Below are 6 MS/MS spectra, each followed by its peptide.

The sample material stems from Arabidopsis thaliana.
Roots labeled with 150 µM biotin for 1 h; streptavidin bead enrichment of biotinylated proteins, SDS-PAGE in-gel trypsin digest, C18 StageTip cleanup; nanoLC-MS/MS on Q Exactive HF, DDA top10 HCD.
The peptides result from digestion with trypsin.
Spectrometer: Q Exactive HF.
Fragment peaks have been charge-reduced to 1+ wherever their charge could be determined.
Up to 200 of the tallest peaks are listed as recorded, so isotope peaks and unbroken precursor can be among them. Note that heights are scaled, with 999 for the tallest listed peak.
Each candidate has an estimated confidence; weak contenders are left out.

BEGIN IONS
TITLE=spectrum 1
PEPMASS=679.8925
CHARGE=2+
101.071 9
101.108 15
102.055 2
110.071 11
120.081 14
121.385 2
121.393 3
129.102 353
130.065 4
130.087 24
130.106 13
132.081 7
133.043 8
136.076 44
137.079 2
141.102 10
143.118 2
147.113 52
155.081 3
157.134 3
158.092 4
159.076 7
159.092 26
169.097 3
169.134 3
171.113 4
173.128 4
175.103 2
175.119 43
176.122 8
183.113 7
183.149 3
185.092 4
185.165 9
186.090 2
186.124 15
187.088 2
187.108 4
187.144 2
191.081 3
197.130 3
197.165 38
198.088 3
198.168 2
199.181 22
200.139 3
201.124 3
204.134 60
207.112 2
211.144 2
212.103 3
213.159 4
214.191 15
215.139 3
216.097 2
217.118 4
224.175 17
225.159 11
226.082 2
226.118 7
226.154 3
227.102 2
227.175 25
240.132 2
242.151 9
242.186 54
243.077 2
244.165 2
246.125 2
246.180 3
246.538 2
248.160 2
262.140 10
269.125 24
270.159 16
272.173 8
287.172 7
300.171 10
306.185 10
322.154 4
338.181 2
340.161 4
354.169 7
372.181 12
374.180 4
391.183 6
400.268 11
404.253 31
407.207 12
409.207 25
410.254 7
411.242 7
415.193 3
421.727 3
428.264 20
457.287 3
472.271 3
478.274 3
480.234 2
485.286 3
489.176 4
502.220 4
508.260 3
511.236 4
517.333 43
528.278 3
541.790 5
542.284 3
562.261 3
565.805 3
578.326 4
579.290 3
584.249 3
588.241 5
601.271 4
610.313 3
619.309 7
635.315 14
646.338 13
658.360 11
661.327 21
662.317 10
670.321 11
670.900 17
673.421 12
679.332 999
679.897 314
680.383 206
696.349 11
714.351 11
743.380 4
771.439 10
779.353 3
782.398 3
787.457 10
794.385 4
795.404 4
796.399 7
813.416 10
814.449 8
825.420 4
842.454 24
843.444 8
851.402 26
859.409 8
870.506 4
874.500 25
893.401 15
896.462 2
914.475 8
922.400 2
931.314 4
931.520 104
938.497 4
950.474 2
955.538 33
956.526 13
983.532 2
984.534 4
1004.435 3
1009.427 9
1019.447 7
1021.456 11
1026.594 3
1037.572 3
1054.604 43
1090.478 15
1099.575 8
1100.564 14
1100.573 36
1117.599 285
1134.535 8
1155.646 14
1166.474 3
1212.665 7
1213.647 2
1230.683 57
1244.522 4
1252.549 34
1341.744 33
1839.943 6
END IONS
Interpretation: KIWGSNGVLVTGK
Confidence in the match: 99%
Could also be: none
Calculated monoisotopic mass: 1357.7718 Da
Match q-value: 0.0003
Peak assignments:
- 101.108: a1
- 129.102: y1-H2O
- 130.087: y1-NH3
- 130.106: y1-H2O+i
- 147.113: y1
- 159.076: internal-TG
- 159.092: imm(W)
- 173.128: internal-VT-CO
- 183.113: internal-VT-H2O
- 185.165: internal-VL-CO
- 186.124: y2-H2O
- 187.108: y2-NH3
- 201.124: internal-VT
- 204.134: y2
- 213.159: internal-VL
- 214.191: a2
- 224.175: b2-H2O
- 225.159: b2-NH3
- 242.186: b2
- 272.173: internal-IW-CO
- 287.172: y3-H2O
- 300.171: internal-IW
- 400.268: a3
- 404.253: y4
- 410.254: b3-H2O
- 411.242: b3-NH3
- 421.727: b8(2+)
- 428.264: b3
- 478.274: b9(2+)
- 485.286: b4
- 517.333: y5
- 578.326: b11(2+)
- 673.421: y7
- 679.897: precursor(2+)
- 743.380: b7
- 787.457: y8
- 825.420: b8-NH3
- 842.454: b8
- 874.500: y9
- 931.520: y10
- 938.497: b9-NH3
- 955.538: b9
- 1037.572: b10-NH3
- 1054.604: b10
- 1099.575: y11-H2O
- 1100.573: y11-NH3
- 1117.599: y11
- 1155.646: b11
- 1212.665: b12
- 1213.647: y12-NH3
- 1230.683: y12

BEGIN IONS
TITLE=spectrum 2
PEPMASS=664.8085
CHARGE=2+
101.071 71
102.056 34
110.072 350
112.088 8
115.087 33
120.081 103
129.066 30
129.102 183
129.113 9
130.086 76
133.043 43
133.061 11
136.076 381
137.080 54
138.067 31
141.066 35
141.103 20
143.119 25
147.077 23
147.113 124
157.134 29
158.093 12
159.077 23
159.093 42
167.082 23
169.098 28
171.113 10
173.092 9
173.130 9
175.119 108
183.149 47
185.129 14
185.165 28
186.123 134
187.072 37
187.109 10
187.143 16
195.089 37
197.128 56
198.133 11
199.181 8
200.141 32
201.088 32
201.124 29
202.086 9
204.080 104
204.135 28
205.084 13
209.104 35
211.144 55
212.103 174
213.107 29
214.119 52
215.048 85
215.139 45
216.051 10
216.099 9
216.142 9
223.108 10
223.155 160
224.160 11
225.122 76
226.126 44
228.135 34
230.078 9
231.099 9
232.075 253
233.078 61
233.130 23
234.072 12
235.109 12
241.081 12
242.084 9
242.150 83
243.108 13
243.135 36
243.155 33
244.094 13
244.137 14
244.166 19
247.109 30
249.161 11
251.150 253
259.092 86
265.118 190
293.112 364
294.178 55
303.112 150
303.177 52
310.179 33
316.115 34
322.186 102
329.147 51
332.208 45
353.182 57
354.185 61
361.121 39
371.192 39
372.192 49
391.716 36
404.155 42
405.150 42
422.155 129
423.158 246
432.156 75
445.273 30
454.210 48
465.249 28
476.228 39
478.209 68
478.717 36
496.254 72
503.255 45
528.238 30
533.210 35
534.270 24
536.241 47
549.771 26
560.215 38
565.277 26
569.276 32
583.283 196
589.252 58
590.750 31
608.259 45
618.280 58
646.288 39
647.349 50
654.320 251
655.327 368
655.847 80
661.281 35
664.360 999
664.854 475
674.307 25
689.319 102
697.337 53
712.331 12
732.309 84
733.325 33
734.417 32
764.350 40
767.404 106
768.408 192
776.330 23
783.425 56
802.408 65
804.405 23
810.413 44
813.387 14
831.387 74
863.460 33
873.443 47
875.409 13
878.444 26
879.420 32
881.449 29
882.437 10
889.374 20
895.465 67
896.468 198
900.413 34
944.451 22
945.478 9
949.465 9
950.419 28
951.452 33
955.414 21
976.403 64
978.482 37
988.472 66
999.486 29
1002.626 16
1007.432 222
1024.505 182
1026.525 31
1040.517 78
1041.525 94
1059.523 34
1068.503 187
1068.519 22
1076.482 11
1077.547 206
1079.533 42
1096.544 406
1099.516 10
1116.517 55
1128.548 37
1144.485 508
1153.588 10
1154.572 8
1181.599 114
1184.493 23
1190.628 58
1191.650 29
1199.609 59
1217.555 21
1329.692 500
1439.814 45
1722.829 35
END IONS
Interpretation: LAHGADFYC[Carbamidomethyl]FK
Confidence in the match: 99%
Could also be: none
Calculated monoisotopic mass: 1327.6019 Da
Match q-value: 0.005
Peak assignments:
- 110.072: imm(H)
- 120.081: imm(F)
- 129.102: y1-H2O
- 130.086: y1-NH3
- 133.043: imm(C(cam))
- 136.076: imm(Y)
- 137.080: imm(Y)+i
- 147.113: y1
- 157.134: a2
- 185.129: b2
- 294.178: y2
- 322.186: b3
- 454.210: y3
- 565.277: b6
- 608.259: y10(2+)
- 712.331: b7
- 764.350: y5
- 875.409: b8
- 950.419: y7
- 1007.432: y8
- 1144.485: y9

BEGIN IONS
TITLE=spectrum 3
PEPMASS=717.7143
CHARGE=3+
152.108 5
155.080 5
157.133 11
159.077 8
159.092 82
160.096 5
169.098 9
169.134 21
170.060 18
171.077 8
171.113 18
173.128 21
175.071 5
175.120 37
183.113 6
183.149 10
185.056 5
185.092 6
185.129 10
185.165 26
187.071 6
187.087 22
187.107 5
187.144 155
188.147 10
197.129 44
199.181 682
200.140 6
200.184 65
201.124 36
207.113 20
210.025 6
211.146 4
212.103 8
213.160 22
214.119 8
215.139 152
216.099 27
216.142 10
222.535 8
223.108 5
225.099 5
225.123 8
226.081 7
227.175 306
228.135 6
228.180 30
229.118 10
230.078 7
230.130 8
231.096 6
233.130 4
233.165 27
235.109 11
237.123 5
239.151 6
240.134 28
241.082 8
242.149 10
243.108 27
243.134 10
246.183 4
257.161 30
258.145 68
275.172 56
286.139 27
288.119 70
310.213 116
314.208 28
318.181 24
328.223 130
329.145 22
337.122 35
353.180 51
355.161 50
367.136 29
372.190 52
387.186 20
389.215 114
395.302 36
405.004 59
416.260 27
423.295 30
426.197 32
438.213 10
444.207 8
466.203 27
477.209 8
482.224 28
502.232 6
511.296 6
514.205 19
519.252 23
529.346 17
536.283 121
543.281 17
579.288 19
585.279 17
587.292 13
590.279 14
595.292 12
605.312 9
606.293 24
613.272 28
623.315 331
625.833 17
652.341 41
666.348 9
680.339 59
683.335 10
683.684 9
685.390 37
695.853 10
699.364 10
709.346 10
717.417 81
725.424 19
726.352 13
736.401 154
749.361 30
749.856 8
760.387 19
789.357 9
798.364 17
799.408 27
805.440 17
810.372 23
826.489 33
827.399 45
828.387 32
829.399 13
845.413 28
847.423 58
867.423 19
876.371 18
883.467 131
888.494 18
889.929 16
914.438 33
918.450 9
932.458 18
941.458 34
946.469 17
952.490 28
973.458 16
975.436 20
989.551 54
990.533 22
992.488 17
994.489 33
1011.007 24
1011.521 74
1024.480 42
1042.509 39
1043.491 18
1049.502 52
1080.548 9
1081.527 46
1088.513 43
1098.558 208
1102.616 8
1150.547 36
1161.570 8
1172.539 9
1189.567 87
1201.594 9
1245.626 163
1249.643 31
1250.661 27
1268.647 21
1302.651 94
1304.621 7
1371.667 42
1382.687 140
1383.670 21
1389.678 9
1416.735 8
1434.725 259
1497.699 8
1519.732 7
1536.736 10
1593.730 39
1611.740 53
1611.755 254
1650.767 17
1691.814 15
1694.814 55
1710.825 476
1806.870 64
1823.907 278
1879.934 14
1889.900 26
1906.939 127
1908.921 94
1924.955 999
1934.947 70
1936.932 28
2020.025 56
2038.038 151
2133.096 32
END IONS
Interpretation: LLTLVNDHFSQFLSFNQK
Confidence in the match: 99%
Could also be: none
Calculated monoisotopic mass: 2150.1160 Da
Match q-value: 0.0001
Peak assignments:
- 173.128: internal-LS-CO
- 183.113: internal-LS-H2O
- 185.165: internal-LV-CO
- 187.144: internal-LT-CO
- 188.147: internal-LT-CO+i
- 197.129: internal-LT-H2O
- 199.181: a2
- 200.184: a2+i
- 201.124: internal-LS
- 207.113: internal-FS-CO
- 213.160: internal-LV
- 214.119: internal-VN
- 215.139: internal-LT
- 216.099: internal-SQ
- 216.142: internal-LT+i
- 227.175: b2
- 228.180: b2+i
- 230.078: internal-ND
- 235.109: internal-FS
- 243.108: internal-NQ
- 257.161: y2-H2O
- 258.145: y2-NH3
- 275.172: y2
- 310.213: b3-H2O
- 314.208: internal-TLV
- 328.223: b3
- 329.145: internal-VND
- 367.136: internal-NDH
- 372.190: y3-NH3
- 389.215: y3
- 423.295: b4-H2O
- 466.203: internal-VNDH
- 477.209: internal-SFNQ
- 514.205: internal-NDHF
- 519.252: y4-NH3
- 536.283: y4
- 606.293: y5-NH3
- 623.315: y5
- 625.833: b11-H2O(2+)
- 683.335: y11-NH3(2+)
- 699.364: b12-H2O(2+)
- 736.401: y6
- 749.361: y12(2+)
- 749.856: y12(2+)+i
- 883.467: y7
- 888.494: b8-H2O
- 1011.007: y17-NH3(2+)
- 1011.521: y8
- 1080.548: y9-H2O
- 1081.527: y9-NH3
- 1098.558: y9
- 1245.626: y10
- 1250.661: b11-H2O
- 1382.687: y11
- 1497.699: y12
- 1611.755: y13
- 1710.825: y14
- 1806.870: y15-NH3
- 1823.907: y15
- 1906.939: y16-H2O
- 1924.955: y16
- 2020.025: y17-H2O
- 2038.038: y17

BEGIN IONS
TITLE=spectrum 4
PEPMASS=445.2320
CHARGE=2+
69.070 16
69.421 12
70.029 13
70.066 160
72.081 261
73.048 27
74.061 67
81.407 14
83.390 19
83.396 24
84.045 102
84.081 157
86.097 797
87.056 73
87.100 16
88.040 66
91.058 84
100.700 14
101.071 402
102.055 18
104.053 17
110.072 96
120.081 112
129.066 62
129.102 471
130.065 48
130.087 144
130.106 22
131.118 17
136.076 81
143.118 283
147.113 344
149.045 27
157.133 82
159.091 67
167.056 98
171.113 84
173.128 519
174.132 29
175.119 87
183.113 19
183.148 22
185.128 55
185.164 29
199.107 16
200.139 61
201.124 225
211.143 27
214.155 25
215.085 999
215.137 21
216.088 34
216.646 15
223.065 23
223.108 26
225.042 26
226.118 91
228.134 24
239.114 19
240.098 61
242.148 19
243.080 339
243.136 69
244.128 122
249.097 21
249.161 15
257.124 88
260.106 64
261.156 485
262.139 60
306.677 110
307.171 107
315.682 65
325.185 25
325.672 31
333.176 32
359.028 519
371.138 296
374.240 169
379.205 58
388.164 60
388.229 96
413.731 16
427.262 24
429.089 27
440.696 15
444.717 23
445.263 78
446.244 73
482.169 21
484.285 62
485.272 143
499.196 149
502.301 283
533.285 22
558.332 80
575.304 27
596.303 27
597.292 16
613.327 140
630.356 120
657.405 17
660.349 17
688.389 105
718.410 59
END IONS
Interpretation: C[Carbamidomethyl]VQQINK
Confidence in the match: 95%
Could also be: none
Calculated monoisotopic mass: 888.4487 Da
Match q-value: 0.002
Peak assignments:
- 72.081: imm(V)
- 84.045: imm(Q-NH3)
- 84.081: imm(K-NH3)
- 86.097: imm(L/I)
- 87.056: imm(N)
- 87.100: imm(L/I)+i
- 101.071: imm(Q)
- 129.102: y1-H2O
- 130.087: y1-NH3
- 130.106: y1-H2O+i
- 147.113: y1
- 244.128: y2-NH3
- 260.106: b2
- 261.156: y2
- 307.171: y5-NH3(2+)
- 315.682: y5(2+)
- 371.138: b3-NH3
- 374.240: y3
- 388.164: b3
- 484.285: y4-H2O
- 485.272: y4-NH3
- 499.196: b4-NH3
- 502.301: y4
- 613.327: y5-NH3
- 630.356: y5

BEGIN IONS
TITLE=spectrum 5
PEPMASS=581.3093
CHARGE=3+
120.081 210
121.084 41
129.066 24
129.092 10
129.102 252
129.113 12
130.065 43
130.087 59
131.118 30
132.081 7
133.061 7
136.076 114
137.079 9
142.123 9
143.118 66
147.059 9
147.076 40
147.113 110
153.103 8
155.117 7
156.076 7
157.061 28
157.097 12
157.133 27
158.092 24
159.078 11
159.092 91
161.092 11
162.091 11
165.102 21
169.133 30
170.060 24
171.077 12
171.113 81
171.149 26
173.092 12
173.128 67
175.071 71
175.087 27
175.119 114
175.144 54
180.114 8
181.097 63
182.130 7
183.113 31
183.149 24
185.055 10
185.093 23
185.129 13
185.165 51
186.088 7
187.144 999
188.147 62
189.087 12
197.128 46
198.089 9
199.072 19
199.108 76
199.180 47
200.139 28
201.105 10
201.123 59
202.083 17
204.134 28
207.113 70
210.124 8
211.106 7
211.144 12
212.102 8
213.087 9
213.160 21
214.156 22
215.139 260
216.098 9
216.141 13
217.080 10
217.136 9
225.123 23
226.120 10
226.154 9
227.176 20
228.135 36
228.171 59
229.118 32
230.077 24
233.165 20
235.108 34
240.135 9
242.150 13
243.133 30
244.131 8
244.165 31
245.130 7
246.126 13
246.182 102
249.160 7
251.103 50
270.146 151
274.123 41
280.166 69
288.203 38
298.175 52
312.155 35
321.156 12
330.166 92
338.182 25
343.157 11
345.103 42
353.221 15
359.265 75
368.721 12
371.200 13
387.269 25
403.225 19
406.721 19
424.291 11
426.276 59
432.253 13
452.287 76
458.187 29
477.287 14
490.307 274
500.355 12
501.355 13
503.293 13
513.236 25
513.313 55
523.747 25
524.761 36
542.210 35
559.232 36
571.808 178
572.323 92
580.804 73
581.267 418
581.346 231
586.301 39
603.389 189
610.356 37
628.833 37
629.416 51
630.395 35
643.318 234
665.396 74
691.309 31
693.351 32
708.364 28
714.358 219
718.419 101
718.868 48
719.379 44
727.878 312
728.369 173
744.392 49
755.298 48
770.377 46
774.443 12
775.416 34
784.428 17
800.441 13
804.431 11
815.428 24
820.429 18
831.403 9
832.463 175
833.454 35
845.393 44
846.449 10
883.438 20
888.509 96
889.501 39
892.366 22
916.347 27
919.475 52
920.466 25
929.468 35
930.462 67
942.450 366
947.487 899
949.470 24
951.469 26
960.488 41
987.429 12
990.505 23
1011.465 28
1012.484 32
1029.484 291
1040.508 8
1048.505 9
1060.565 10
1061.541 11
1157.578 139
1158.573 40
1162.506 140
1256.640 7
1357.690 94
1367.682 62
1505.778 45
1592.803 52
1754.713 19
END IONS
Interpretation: SSLPTVKSPMAGTFYR
Confidence in the match: 90%
Could also be: none
Calculated monoisotopic mass: 1740.8869 Da
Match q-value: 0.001
Peak assignments:
- 120.081: imm(F)
- 121.084: imm(F)+i
- 129.113: imm(R)
- 136.076: imm(Y)
- 137.079: imm(Y)+i
- 147.076: a2
- 157.061: b2-H2O
- 158.092: y1-NH3
- 175.071: b2
- 175.119: y1
- 243.133: y3(2+)
- 270.146: b3-H2O
- 280.166: internal-SLP-H2O
- 298.175: internal-SLP
- 321.156: y2-NH3
- 338.182: y2
- 586.301: y4
- 610.356: internal-PTVKSP
- 628.833: y11(2+)
- 643.318: y5
- 714.358: y6
- 718.868: y13-H2O(2+)
- 727.878: y13(2+)
- 775.416: y14-H2O(2+)
- 784.428: y14(2+)
- 800.441: b8
- 845.393: y7
- 942.450: y8
- 1011.465: y9-H2O
- 1029.484: y9
- 1157.578: y10
- 1158.573: y10+i
- 1256.640: y11
- 1357.690: y12

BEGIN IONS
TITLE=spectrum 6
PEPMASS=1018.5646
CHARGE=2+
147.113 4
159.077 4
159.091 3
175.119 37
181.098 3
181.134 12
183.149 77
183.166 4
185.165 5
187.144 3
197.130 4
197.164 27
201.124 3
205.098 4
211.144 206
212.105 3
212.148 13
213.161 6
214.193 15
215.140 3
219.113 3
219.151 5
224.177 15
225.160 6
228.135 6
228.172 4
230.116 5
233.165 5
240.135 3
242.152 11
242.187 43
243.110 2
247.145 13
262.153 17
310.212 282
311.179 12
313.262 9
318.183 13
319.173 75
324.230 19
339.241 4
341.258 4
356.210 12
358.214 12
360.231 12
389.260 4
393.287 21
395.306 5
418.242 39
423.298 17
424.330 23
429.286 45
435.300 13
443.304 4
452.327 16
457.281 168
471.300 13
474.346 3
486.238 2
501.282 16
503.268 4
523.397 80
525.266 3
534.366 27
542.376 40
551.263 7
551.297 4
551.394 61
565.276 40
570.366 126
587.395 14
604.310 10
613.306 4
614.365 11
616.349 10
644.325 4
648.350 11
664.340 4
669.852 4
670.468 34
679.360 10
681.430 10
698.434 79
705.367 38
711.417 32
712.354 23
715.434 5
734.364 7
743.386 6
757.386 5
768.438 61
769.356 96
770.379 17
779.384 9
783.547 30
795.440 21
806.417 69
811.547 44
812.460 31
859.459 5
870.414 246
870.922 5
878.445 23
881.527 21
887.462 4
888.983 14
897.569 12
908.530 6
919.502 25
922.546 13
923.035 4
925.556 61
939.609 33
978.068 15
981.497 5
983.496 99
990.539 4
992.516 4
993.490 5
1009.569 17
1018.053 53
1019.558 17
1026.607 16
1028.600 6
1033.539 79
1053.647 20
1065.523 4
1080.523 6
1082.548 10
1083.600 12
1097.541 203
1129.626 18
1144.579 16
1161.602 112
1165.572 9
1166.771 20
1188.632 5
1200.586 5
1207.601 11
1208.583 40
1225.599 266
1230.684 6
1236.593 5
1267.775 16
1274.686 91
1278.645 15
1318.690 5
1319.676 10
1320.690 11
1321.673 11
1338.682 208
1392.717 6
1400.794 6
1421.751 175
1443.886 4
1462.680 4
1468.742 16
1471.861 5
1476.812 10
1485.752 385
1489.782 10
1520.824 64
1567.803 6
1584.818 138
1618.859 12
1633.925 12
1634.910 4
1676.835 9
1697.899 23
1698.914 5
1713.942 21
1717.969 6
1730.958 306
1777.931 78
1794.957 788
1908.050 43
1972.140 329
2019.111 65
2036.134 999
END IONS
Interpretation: KIPLVFLQNITGFM[Oxidation]VGSR
Confidence in the match: 99%
Could also be: none
Calculated monoisotopic mass: 2035.1289 Da
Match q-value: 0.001
Peak assignments:
- 159.077: internal-TG
- 175.119: y1
- 183.149: internal-IP-CO
- 185.165: internal-LV-CO
- 187.144: internal-IT-CO
- 197.130: internal-IT-H2O
- 205.098: internal-GF
- 211.144: internal-IP
- 212.148: internal-IP+i
- 213.161: internal-LV
- 214.193: a2
- 215.140: internal-IT
- 219.151: internal-VF-CO
- 224.177: b2-H2O
- 225.160: b2-NH3
- 228.135: internal-NI
- 242.152: internal-LQ
- 242.187: b2
- 243.110: internal-QN
- 247.145: internal-VF
- 262.153: y2
- 310.212: internal-PLV
- 319.173: y3
- 324.230: internal-IPL
- 339.241: b3
- 360.231: internal-LVF
- 418.242: y4
- 423.298: internal-IPLV
- 424.330: a4
- 435.300: b4-NH3
- 452.327: b4
- 457.281: internal-PLVF
- 523.397: a5
- 534.366: b5-NH3
- 551.394: b5
- 565.276: y5
- 570.366: internal-PLVFL
- 613.306: y11(2+)
- 648.350: y6-CH4SO
- 669.852: y12(2+)
- 681.430: b6-NH3
- 705.367: y7-CH4SO
- 712.354: y6
- 734.364: y13-H2O(2+)
- 743.386: y13(2+)
- 769.356: y7
- 783.547: a7
- 806.417: y8-CH4SO
- 811.547: b7
- 870.414: y8
- 888.983: y16-H2O(2+)
- 919.502: y9-CH4SO
- 939.609: b8
- 983.496: y9
- 1009.569: precursor-H2O(2+)
- 1033.539: y10-CH4SO
- 1053.647: b9
- 1080.523: y10-NH3
- 1097.541: y10
- 1161.602: y11-CH4SO
- 1207.601: y11-H2O
- 1208.583: y11-NH3
- 1225.599: y11
- 1267.775: b11
- 1274.686: y12-CH4SO
- 1320.690: y12-H2O
- 1321.673: y12-NH3
- 1338.682: y12
- 1421.751: y13-CH4SO
- 1468.742: y13-NH3
- 1471.861: b13
- 1485.752: y13
- 1520.824: y14-CH4SO
- 1567.803: y14-NH3
- 1584.818: y14
- 1697.899: y15
- 1698.914: y15+i
- 1717.969: b15
- 1730.958: y16-CH4SO
- 1777.931: y16-NH3
- 1794.957: y16
- 1908.050: y17
- 2036.134: precursor